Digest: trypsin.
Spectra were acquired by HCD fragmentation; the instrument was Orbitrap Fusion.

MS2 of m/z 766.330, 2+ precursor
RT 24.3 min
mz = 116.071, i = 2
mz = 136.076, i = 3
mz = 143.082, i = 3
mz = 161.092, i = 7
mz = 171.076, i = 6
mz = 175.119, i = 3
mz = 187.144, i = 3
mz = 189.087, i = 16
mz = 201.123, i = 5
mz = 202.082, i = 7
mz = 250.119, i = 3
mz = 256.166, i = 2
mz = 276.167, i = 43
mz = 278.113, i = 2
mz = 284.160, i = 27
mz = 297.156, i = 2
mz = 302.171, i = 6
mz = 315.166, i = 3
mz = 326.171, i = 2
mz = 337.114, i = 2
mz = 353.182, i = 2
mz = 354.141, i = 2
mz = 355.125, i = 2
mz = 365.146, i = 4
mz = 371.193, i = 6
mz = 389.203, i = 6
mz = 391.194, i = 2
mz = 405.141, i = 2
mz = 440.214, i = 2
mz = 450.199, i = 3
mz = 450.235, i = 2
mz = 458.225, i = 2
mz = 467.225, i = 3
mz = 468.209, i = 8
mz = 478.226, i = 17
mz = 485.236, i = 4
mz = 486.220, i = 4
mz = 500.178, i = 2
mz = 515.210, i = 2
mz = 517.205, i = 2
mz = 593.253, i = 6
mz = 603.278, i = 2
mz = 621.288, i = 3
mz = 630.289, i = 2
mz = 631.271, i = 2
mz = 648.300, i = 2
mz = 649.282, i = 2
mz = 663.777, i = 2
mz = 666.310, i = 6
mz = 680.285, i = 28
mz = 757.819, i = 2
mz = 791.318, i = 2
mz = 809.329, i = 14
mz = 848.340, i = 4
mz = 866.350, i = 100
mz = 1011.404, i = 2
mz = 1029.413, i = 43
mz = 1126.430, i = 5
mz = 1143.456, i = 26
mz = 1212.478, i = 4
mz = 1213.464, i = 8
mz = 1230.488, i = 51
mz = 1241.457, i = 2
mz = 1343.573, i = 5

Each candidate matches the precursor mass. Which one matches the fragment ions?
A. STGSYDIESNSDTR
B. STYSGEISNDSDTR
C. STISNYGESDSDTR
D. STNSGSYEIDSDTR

C = STISNYGESDSDTR. A count of matched b and y ions gives 6 for A, 7 for B, 17 for C and 7 for D.

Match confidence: 0.99
Fragment annotation:
136.08	immonium Y
161.09	a2
171.08	b2-H2O
175.12	y1
189.09	b2
201.12	int. IS
202.08	int. SN
250.12	int. NY-CO
276.17	y2
278.11	int. NY
284.16	b3-H2O
297.16	int. ISN-H2O
302.17	b3
315.17	int. ISN
365.15	int. SNY
371.19	b4-H2O
389.20	b4
391.19	y3
478.23	y4
485.24	b5-H2O
486.22	b5-NH3
515.21	y9(2+)
593.25	y5
648.30	b6-H2O
649.28	b6-NH3
663.78	y12-NH3(2+)
666.31	b6
680.29	y6
757.82	prec-NH3(2+)
791.32	y7-H2O
809.33	y7
848.34	y8-H2O
866.35	y8
1011.40	y9-H2O
1029.41	y9
1126.43	y10-NH3
1143.46	y10
1212.48	y11-H2O
1213.46	y11-NH3
1230.49	y11
1343.57	y12